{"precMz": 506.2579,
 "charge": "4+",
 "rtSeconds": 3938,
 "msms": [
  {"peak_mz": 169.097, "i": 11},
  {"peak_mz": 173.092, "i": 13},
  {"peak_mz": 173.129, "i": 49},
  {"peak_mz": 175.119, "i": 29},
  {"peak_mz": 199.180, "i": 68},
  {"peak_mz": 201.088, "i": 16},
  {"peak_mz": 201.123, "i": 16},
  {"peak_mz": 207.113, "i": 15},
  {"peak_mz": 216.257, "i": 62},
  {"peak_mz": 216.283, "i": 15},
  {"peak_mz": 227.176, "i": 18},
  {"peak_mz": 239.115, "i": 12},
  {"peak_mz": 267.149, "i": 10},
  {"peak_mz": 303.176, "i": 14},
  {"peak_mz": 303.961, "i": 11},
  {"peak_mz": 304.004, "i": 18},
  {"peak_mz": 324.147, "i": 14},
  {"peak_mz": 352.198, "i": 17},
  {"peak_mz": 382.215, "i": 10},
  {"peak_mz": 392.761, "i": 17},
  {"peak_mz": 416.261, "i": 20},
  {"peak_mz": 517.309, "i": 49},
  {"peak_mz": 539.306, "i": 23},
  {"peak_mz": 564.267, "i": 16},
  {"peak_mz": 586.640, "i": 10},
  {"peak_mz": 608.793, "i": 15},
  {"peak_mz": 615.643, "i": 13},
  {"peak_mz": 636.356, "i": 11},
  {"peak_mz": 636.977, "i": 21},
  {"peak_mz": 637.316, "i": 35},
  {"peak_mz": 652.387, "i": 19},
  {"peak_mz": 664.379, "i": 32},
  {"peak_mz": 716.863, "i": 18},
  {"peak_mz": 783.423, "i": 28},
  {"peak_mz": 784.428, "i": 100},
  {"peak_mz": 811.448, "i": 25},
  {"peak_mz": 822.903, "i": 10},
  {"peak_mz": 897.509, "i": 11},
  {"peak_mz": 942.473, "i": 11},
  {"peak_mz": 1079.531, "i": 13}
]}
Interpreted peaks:
a2 173.13
y1 175.12
b2 201.12
y6-NH3 2+ 382.22
y4 539.31
b10 2+ 564.27
y16 3+ 636.98
y16 3+ 13C 637.32
y5 652.39
y12 2+ 716.86
Peptide candidates:
#1 ISIEM(ox)HGTLEDQLNHLR - strong, 90%
Formula: C85H140N26O29S
Backbone bonds with an ion: 7 of 16
Protein match: Alpha-actinin-1 (ACTN1, Q3B7N2)
Taxon: Bos taurus
Probable co-eluting peptide: EAFFTIQR [z=2] - b2 201.09, y2 303.18, y3 416.26, y4 517.31, y5 664.38, y6 811.45

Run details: Source species: Bos taurus. The sample: material: hypothalamic arcuate nucleus. Protease for the digest: trypsin. Instrument = Q Exactive HF; fragmentation = HCD.